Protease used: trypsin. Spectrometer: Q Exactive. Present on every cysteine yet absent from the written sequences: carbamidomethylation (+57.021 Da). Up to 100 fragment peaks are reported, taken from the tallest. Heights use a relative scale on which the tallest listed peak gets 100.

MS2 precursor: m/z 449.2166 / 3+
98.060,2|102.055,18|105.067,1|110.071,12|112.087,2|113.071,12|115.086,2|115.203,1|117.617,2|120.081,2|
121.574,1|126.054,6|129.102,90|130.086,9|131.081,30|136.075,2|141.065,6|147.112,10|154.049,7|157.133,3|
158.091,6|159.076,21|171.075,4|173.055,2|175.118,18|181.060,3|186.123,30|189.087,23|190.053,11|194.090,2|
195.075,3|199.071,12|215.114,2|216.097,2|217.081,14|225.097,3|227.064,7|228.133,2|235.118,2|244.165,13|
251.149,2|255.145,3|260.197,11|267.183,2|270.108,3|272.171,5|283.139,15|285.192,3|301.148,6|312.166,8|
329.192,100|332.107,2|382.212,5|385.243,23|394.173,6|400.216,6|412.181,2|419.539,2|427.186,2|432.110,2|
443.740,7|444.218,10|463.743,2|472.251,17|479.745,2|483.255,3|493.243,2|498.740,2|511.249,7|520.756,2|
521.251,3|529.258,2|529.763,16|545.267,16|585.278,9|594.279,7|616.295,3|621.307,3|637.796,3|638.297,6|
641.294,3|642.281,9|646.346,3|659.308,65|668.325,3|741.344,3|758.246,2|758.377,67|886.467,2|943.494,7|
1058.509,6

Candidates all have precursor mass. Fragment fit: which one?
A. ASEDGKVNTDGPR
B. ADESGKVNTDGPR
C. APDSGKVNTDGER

The answer is A.

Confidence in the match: 0.99
Peak annotations:
175.118	y1
272.171	y2
329.192	y3
444.218	y4
545.267	y5
659.308	y6
758.377	y7
886.467	y8
443.740	y8^2+
943.494	y9
472.251	y9^2+
529.763	y10^2+
594.279	y11^2+
637.796	y12^2+
159.076	b2
158.091	y1-17
255.145	y2-17
312.166	y3-17
641.294	y6-18
642.281	y6-17
741.344	y7-17
520.756	y10-18^2+
521.251	y10-17^2+
585.278	y11-18^2+
141.065	b2-18
270.108	b3-18
131.081	a2
173.055	int(DG)
186.123	int(GK)
189.087	int(SE-28)
199.071	int(SE-18)
216.097	int(NT)
217.081	int(SE)
285.192	int(GKV)
301.148	int(DGK)
332.107	int(SED)
400.216	int(DGKV)
102.055	Imm-E
112.087	Imm-R-17